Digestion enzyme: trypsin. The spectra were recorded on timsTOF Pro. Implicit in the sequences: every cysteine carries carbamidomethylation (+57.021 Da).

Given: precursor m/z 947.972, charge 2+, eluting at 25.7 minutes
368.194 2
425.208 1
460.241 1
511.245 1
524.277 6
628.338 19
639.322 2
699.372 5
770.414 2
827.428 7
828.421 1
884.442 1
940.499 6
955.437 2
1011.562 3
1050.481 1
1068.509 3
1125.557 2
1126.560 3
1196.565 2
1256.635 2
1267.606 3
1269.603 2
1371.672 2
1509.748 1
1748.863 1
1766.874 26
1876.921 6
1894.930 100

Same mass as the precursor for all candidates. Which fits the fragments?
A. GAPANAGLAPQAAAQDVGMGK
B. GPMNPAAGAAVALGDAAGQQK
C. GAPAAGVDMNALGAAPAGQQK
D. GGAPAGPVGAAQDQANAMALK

Select C (GAPAAGVDMNALGAAPAGQQK).

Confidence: 0.99
Peaks accounted for: {"628.338": "y6", "699.372": "y7", "770.414": "y8", "827.428": "y9", "1011.562": "y11", "1256.635": "y13", "1371.672": "y14", "1766.874": "y19", "368.194": "b5", "425.208": "b6", "524.277": "b7", "639.322": "b8", "955.437": "b11", "1068.509": "b12", "1125.557": "b13", "1196.565": "b14", "1267.606": "b15", "1748.863": "b20", "1509.748": "y16-18", "1894.930": "parent", "511.245": "internal-PAAGVD", "1126.560": "b13 13C"}